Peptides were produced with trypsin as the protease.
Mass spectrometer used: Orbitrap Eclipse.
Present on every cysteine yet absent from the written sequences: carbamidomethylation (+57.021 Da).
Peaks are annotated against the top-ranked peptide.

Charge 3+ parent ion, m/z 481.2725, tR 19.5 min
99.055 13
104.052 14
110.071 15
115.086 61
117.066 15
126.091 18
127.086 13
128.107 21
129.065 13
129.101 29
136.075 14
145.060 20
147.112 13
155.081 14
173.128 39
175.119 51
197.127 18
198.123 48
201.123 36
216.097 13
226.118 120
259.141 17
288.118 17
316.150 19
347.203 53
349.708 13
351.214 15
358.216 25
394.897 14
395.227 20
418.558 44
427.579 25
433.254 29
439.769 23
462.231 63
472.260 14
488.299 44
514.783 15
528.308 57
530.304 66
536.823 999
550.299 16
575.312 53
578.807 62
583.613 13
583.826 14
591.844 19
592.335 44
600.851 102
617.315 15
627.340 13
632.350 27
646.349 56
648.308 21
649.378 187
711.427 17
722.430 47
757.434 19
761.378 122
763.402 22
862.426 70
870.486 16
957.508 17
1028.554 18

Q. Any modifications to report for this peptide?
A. No, there is none to report.

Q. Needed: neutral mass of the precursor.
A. 1440.796 Da [(m/z − 1.00728) × 3].

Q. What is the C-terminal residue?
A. Arginine [R].

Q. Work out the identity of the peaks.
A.
* 175.119 = y1
* 722.430 = y6
* 439.769 = y7++
* 488.299 = y8++
* 536.823 = y9++
* 600.851 = y10++
* 649.378 = y11++
* 433.254 = y11+++
* 145.060 = b2
* 583.826 = b11++
* 259.141 = y2-NH3
* 528.308 = y9-NH3++
* 591.844 = y10-H2O++
* 592.335 = y10-NH3++
* 575.312 = b11-NH3++
* 117.066 = a2
* 173.128 = int(VT-CO)
* 198.123 = int(PQ-CO)
* 201.123 = int(VT)
* 226.118 = int(PQ)
* 351.214 = int(PPR)
* 110.071 = imm H

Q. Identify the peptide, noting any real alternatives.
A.
1) GSPQPPRPHIVTR (secure)